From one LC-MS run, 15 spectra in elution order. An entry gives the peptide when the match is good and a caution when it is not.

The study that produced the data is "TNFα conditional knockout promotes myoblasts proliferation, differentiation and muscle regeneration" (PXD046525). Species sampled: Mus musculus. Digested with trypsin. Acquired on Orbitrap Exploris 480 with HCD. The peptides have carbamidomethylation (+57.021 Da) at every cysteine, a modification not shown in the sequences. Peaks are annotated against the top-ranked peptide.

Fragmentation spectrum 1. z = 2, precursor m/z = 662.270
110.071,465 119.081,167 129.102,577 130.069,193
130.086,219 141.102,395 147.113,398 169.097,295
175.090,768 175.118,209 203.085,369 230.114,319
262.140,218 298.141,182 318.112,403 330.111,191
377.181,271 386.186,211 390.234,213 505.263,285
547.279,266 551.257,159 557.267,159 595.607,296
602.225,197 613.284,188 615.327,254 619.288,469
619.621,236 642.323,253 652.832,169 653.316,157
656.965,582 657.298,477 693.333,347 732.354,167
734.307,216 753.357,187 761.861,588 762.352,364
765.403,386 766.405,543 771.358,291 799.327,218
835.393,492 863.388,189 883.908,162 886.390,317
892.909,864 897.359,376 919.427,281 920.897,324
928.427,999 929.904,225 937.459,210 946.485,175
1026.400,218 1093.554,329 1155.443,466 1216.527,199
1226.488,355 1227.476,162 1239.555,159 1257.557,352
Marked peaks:
175.12,y1
734.31,y6
897.36,y7
1026.40,y8
1155.44,y9
1226.49,y10
169.10,b2
298.14,b3
141.10,a2
Best match: PAEEYEDDAER (prob. 90%)
Stretches of unproven order: E6-E10

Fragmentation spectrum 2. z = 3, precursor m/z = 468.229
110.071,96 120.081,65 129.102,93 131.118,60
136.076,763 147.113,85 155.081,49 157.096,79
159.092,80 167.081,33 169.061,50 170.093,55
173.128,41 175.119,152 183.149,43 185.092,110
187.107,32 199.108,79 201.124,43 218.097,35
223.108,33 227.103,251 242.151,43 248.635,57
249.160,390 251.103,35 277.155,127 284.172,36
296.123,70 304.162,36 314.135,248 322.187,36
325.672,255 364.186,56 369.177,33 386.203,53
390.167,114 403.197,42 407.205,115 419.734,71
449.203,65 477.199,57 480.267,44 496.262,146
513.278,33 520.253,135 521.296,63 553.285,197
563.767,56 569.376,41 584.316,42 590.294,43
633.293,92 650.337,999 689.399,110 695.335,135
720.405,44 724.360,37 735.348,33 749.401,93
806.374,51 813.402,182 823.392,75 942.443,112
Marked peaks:
175.12,y1
496.26,y4
248.64,y4++
553.29,y5
650.34,y6
325.67,y6++
813.40,y7
407.21,y7++
942.44,y8
520.25,y9++
563.77,y10++
277.16,b2
364.19,b3
249.16,a2
155.08,PG internal
157.10,SP-CO internal
167.08,SP-H2O internal
185.09,SP internal
199.11,PE-CO internal
223.11,YS-CO internal
227.10,PE internal
251.10,YS internal
296.12,SPE-H2O internal
314.14,SPE internal
390.17,PEY internal
477.20,YSPE internal
110.07,imm H
136.08,imm Y
Best match: LYSPEYPGPSHR (prob. 99%)
Stretches of unproven order: L1-Y2, P9-H11

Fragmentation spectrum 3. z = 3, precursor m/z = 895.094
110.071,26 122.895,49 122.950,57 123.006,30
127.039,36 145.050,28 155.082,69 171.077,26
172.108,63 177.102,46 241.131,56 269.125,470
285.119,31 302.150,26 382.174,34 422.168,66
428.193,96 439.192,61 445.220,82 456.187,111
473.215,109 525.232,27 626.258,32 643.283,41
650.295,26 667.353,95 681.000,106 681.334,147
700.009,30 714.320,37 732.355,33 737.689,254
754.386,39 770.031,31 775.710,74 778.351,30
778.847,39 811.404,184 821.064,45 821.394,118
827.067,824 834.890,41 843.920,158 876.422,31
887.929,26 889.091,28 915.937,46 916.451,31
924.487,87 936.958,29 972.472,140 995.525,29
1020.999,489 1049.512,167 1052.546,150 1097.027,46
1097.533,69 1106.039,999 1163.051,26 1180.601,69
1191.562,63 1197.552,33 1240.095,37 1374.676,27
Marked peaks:
667.35,y7
754.39,y8
811.40,y9
924.49,y10
995.53,y11
1052.55,y12
1180.60,y13
1374.68,y15
843.92,y19++
915.94,y21++
972.47,y22++
1021.00,y23++
1049.51,y24++
1106.04,y25++
1163.05,y26++
1191.56,y27++
1240.10,y28++
827.07,y28+++
302.15,b3
473.22,b5
643.28,b7
1097.03,y25-H2O++
456.19,b5-NH3
626.26,b7-NH3
1197.55,b28-H2O++
177.10,a2
445.22,a5
889.09,prec-H2O+++
155.08,PG internal
171.08,P[Oxidation]G internal
269.13,PGN internal
285.12,GNP[Oxidation] internal
382.17,PGNP[Oxidation] internal
439.19,PGNP[Oxidation]G internal
525.23,P[Oxidation]GPP[Oxidation]GS internal
110.07,imm H
1097.53,y25-H2O++ 13C
Best match: GFPGNP[Oxidation]GPP[Oxidation]GSP[Oxidation]GAAGHQGAIGSP[Oxidation]GPAGPR (prob. 65%)

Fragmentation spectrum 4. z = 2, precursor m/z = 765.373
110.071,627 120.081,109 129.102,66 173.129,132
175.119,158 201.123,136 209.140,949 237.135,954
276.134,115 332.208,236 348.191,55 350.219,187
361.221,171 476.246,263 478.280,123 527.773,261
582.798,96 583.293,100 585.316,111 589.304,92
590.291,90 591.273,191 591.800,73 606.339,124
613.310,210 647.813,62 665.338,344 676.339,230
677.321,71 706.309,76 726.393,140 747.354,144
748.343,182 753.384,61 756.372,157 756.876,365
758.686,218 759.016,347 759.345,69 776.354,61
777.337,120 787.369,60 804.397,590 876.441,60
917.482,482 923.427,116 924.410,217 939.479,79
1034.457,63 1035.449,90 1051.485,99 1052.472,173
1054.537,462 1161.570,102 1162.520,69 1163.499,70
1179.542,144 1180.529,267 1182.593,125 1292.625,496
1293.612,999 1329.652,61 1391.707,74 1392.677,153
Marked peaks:
175.12,y1
361.22,y3
476.25,y4
591.27,y5
706.31,y6
777.34,y7
924.41,y8
1052.47,y9
1180.53,y10
1293.61,y11
1392.68,y12
237.14,b2
350.22,b3
478.28,b4
606.34,b5
939.48,b8
1034.46,y9-H2O
1035.45,y9-NH3
1162.52,y10-H2O
1163.50,y10-NH3
332.21,b3-H2O
589.30,b5-NH3
209.14,a2
756.37,prec-H2O++
276.13,QF internal
110.07,imm H
120.08,imm F
Best match: HVLQQFADN[Deamidated]DVSR (prob. 98%)
Stretches of unproven order: V11-S12

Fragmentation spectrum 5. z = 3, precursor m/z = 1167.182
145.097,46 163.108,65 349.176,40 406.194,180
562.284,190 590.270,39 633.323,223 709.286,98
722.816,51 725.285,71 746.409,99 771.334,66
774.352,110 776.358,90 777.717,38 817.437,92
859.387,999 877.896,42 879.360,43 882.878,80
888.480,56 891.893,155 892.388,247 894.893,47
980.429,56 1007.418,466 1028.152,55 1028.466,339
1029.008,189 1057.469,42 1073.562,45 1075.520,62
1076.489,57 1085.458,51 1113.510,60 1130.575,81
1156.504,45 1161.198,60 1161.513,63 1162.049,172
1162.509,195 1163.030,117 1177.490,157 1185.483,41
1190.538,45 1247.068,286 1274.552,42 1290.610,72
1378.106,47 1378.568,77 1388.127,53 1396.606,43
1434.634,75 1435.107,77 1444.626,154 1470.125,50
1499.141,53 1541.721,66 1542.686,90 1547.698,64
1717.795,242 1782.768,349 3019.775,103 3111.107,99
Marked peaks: no assignments
Best match: unassigned

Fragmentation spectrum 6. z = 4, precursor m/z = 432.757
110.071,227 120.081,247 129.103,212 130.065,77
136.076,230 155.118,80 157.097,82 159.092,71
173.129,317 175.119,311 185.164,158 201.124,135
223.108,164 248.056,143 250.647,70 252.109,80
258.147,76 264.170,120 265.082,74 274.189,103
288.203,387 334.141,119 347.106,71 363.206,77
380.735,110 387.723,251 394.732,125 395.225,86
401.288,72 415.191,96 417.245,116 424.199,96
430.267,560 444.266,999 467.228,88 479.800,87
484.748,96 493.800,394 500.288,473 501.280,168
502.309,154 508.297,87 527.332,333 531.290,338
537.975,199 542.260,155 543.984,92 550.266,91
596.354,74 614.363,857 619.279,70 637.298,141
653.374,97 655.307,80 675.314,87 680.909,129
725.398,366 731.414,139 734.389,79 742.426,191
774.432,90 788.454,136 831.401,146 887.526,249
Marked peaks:
175.12,y1
288.20,y2
401.29,y3
527.33,y5
264.17,y5++
614.36,y6
742.43,y7
157.10,b2
774.43,b8
387.72,b8++
887.53,b9
444.27,b9++
493.80,b10++
596.35,y6-H2O
725.40,y7-NH3
363.21,y7-NH3++
680.91,y13-NH3++
129.10,a2
252.11,GGH internal
110.07,imm H
Best match: VGGHLRPGIVQSGS[Dehydrated]IIR (prob. 85%)
Stretches of unproven order: V1-G2, G3-G8, G13-S14

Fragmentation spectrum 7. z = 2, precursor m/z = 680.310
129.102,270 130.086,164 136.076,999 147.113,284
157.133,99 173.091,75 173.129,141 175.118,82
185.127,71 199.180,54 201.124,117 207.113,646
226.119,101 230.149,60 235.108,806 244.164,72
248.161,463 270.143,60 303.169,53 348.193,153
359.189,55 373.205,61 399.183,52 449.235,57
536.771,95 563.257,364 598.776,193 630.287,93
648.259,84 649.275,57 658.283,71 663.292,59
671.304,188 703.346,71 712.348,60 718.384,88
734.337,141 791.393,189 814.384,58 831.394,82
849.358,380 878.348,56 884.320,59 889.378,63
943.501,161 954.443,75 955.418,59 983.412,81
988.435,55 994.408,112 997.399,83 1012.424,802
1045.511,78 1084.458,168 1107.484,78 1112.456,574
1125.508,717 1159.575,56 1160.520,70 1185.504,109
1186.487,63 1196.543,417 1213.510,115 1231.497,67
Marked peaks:
147.11,y1
248.16,y2
712.35,y6
849.36,y7
1012.42,y8
1125.51,y9
563.26,y9++
1196.54,y10
598.78,y10++
235.11,b2
348.19,b3
648.26,b5
983.41,b8
1112.46,b9
1213.51,b10
129.10,y1-H2O
130.09,y1-NH3
230.15,y2-H2O
359.19,y3-H2O
994.41,y8-H2O
207.11,a2
955.42,a8
1084.46,a9
1185.50,a10
671.30,prec-H2O++
157.13,AL-CO internal
173.09,AT internal
185.13,AL internal
136.08,imm Y
Best match: YALYDATYETK plus a sodium ion in place of a proton (+21.982 Da), site not determined (prob. 90%)

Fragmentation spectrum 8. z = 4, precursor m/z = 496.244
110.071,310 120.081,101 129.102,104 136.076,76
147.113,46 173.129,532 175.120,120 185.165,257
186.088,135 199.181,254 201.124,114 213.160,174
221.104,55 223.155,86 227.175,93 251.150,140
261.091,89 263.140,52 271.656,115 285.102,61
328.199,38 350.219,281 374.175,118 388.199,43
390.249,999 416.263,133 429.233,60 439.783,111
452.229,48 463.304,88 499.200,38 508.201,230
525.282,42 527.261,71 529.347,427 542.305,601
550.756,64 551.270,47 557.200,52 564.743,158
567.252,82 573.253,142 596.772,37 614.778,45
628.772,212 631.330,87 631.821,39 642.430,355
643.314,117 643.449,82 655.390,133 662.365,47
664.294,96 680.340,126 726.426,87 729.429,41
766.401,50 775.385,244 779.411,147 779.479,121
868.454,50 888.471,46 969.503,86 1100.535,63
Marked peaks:
175.12,y1
542.31,y5
271.66,y5++
655.39,y6
328.20,y6++
726.43,y7
285.10,b2
508.20,b8++
564.74,b9++
628.77,b10++
664.29,b11++
525.28,y5-NH3
263.14,y5-NH3++
221.10,b2-CH4SO
499.20,b8-H2O++
110.07,imm H
120.08,imm F
Best match: M[Oxidation]HTTFEHDIQALGT[Dehydrated]QVR (prob. 30%); MH[Oxidation]TTFEHDIQALGT[Dehydrated]QVR (prob. 5%)
These differ only in where the modification sits.

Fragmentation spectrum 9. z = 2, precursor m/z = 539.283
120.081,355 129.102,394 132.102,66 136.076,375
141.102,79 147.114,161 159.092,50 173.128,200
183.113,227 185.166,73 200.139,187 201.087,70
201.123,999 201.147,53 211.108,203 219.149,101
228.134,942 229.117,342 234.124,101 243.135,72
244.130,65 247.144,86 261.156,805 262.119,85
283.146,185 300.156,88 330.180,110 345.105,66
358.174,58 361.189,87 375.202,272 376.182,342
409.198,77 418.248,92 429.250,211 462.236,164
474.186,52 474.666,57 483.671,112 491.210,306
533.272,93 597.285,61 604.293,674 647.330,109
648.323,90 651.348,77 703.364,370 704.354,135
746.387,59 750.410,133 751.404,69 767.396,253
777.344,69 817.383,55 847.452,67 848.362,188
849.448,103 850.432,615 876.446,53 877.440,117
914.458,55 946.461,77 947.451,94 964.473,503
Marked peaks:
147.11,y1
261.16,y2
376.18,y3
491.21,y4
604.29,y5
703.36,y6
850.43,y7
964.47,y8
228.13,b2
375.20,b3
129.10,y1-H2O
244.13,y2-NH3
474.19,y4-NH3
946.46,y8-H2O
947.45,y8-NH3
211.11,b2-NH3
358.17,b3-NH3
200.14,a2
201.12,ID-CO internal
219.15,FV-CO internal
229.12,ID internal
234.12,NF-CO internal
247.14,FV internal
262.12,NF internal
345.11,DN[Deamidated]N internal
361.19,NFV internal
120.08,imm F
Best match: INFVIDN[Deamidated]NK (prob. 95%)
Stretches of unproven order: none

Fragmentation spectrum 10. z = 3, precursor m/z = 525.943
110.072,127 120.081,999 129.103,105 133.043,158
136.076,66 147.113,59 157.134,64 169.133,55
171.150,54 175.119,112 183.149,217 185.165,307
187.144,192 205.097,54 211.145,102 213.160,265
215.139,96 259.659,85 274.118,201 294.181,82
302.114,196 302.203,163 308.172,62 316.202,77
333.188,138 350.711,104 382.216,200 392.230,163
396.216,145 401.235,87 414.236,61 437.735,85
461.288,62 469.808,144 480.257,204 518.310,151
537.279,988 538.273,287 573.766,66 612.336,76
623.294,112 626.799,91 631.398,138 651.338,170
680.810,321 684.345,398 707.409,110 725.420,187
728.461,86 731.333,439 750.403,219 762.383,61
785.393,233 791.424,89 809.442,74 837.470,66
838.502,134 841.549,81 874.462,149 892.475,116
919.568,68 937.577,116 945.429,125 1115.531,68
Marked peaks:
175.12,y1
333.19,y3
480.26,y4
537.28,y5
684.35,y6
785.39,y7
945.43,y8
1115.53,y10
626.80,y11++
211.15,b2
461.29,b4
518.31,b5
259.66,b5++
631.40,b6
316.20,b6++
791.42,b7
396.22,b7++
892.48,b8
874.46,b8-H2O
437.74,b8-H2O++
183.15,a2
205.10,FG internal
308.17,LHG internal
110.07,imm H
120.08,imm F
133.04,imm C(cam)
Best match: PILHGLCTFGFSAR (prob. 99%)
Stretches of unproven order: P1-I2, S12-A13

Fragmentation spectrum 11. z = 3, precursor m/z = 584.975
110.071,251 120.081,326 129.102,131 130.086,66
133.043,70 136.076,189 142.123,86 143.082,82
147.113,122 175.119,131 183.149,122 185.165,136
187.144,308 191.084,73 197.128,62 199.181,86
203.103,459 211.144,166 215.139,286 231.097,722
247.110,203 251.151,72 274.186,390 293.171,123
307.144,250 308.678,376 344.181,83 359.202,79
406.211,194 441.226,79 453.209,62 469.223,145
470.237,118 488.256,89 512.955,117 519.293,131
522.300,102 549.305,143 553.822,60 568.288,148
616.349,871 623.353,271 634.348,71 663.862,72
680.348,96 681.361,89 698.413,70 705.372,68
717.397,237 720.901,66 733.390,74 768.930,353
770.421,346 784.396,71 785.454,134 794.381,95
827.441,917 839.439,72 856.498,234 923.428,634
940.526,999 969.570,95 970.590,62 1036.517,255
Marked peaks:
147.11,y1
307.14,y2
406.21,y3
519.29,y4
616.35,y5
308.68,y5++
717.40,y6
359.20,y6++
469.22,b4
794.38,b7
923.43,b8
1036.52,b9
129.10,y1-H2O
130.09,y1-NH3
453.21,b8-H2O++
191.08,a2
441.23,a4
344.18,EIT internal
110.07,imm H
133.04,imm C(cam)
Best match: SMLHPLDEITPLVCK (prob. 99%)
Stretches of unproven order: S1-H4, P5-D7

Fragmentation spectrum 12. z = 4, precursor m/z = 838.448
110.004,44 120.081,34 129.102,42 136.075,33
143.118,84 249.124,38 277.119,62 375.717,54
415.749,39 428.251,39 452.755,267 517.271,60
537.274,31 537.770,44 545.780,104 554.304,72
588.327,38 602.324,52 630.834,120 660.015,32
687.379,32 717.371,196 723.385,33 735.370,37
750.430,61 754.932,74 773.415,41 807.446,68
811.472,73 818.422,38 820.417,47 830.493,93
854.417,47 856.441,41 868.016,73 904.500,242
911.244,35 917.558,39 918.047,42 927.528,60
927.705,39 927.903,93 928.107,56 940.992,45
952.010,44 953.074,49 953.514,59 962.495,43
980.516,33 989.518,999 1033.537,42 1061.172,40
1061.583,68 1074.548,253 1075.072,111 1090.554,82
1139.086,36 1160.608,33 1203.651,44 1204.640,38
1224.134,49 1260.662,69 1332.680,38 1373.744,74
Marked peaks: no assignments
Best match: none found

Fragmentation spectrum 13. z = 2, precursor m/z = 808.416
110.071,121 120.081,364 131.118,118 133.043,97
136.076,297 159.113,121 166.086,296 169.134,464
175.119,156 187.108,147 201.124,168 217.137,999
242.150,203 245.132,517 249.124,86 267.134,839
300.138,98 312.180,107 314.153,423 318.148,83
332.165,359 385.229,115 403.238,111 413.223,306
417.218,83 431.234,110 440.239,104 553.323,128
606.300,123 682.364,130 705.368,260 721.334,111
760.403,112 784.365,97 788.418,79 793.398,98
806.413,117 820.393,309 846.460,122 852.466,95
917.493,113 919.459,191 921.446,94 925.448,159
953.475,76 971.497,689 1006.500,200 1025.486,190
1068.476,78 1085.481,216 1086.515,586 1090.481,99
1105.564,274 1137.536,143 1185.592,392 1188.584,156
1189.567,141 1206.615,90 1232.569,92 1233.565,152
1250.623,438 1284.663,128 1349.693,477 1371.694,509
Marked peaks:
166.09,y1
267.13,y2
760.40,y7
971.50,y9
1086.52,y10
1185.59,y11
1284.66,y12
1371.69,y13
245.13,b2
332.17,b3
431.23,b4
1137.54,b11
1250.62,b12
1349.69,b13
249.12,y2-H2O
314.15,b3-H2O
413.22,b4-H2O
217.14,a2
403.24,a4
159.11,SV-CO internal
187.11,SV internal
201.12,VT internal
300.14,MSV-H2O internal
318.15,MSV internal
417.22,MSVV internal
606.30,PNHSGL internal
110.07,imm H
120.08,imm F
Best match: IMSVVDPNHSGLVTF (prob. 99%)
Stretches of unproven order: I1-M2, P7-N8, H9-G11

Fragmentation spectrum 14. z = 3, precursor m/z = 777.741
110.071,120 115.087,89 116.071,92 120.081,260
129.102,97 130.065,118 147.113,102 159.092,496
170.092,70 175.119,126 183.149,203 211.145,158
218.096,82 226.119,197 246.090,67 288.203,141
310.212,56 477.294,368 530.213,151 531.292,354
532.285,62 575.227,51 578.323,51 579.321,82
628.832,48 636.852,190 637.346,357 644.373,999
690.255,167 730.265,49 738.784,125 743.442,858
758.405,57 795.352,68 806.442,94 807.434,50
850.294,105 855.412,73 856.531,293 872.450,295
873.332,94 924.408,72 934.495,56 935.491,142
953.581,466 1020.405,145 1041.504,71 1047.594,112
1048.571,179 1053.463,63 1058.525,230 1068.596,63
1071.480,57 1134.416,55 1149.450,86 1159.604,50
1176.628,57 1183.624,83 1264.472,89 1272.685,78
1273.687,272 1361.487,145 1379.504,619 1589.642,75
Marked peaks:
147.11,y1
578.32,y5
806.44,y7
935.49,y8
1048.57,y9
1176.63,y10
1273.69,y11
637.35,y11++
758.41,b7
872.45,b8
1058.53,b9
129.10,y1-H2O
1159.60,y10-NH3
628.83,y11-NH3++
211.15,b2-NH3
855.41,b8-NH3
1041.50,b9-NH3
120.08,imm F
159.09,imm W
Best match: KVNESSLNWPQLEN[Deamidated]IGNFIK (prob. 45%); KVNESSLNWPQLENIGN[Deamidated]FIK (prob. 40%)
These differ only in where the modification sits.

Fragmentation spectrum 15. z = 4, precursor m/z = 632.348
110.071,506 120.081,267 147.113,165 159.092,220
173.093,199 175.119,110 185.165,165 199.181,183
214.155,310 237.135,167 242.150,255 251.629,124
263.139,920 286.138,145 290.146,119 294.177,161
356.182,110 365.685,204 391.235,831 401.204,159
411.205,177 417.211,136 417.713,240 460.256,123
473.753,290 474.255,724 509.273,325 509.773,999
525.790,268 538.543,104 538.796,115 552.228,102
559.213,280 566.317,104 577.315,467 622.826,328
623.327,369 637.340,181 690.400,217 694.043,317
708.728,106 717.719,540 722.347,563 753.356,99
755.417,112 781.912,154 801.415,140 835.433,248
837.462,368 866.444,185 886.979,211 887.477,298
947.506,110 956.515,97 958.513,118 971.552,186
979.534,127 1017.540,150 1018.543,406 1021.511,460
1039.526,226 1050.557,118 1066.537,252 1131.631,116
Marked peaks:
263.14,y2
956.52,y18++
237.14,b2
251.63,b4++
365.69,b6++
401.20,b7++
781.91,b14++
886.98,b16++
637.34,b17+++
694.04,b19+++
717.72,b20+++
755.42,b21+++
947.51,y18-H2O++
356.18,b3-H2O
242.15,LGA internal
286.14,DAV internal
110.07,imm H
120.08,imm F
887.48,b16++ 13C
Best match: HVHQIDAVLLSHPDPLHLGALPF (prob. 99%)
Stretches of unproven order: H1-V2, H3-Q4, V8-D14, P15-L16, L18-G19, P22-F23